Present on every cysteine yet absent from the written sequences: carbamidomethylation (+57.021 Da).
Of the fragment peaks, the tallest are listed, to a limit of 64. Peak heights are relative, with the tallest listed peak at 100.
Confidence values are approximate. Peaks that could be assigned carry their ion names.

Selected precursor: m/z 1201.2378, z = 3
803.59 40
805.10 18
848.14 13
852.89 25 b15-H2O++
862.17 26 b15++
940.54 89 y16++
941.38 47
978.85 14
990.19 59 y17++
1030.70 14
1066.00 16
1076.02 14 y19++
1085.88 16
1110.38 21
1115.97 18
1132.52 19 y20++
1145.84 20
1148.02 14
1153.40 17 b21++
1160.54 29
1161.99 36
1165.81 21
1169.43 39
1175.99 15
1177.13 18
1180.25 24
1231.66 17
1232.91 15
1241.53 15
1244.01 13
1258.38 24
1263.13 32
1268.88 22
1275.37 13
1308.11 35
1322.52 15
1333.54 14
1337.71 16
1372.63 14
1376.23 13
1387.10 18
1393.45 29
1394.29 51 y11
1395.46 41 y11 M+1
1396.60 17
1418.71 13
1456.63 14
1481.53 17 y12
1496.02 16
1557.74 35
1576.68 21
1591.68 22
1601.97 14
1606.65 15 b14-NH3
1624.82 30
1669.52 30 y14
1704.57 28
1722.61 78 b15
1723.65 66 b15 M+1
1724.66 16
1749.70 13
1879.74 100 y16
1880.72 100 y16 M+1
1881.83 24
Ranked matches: {"EGREFDYVINDLTAVPISTSPEEDSTWDFLR": "90%"}
Modified residues: none; Monoisotopic mass: 3600.6896 Da; Mass error: +0.5 ppm; Matched intensity: 43%; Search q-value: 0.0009; Order not shown by the fragments: E1-D11, T13-A14, P16-I17, S18-T19, E22-R31

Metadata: The peptides come from proteins digested with trypsin. Fragmentation type: CID. Low-resolution MS/MS; allow 0.5 m/z on fragment masses.